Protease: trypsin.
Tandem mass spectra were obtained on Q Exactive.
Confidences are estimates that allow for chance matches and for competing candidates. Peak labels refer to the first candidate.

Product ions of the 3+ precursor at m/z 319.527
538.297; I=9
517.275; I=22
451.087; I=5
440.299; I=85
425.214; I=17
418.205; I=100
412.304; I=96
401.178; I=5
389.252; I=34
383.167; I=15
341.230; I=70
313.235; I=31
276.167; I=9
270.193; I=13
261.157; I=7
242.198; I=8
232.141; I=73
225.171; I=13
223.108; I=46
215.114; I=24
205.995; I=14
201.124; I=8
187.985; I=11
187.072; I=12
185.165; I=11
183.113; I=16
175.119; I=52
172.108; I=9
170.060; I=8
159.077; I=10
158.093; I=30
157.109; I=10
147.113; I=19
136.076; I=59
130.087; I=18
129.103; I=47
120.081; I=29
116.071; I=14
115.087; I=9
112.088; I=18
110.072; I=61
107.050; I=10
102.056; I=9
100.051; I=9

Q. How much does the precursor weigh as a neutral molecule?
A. 955.559 Da, where the mass equals 3 times (m/z − 1.00728).

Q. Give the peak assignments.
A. 102.056 (Imm-E) | 112.088 (Imm-R-NH3) | 157.109 (y1-H2O) | 158.093 (y1-NH3) | 159.077 (int. GE-CO) | 175.119 (y1) | 187.072 (int. GE) | 215.114 (y2-NH3) | 232.141 (y2) | 242.198 (a2) | 270.193 (b2) | 313.235 (a3) | 341.230 (b3) | 401.178 (y4-NH3) | 412.304 (a4) | 418.205 (y4) | 440.299 (b4) | 517.275 (y5)

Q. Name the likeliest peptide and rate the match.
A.
1. RIAVVGEGR - firm

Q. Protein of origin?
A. WD repeat-containing protein 1 (WDR1, F6Z8W0), residues 116 to 124.

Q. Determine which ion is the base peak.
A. That's y4 at m/z 418.205, in other words the last 4 residues (GEGR), charge 1+.

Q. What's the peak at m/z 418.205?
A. Peak at m/z 418.205, assigned y4: the last 4 residues (GEGR), charge 1+.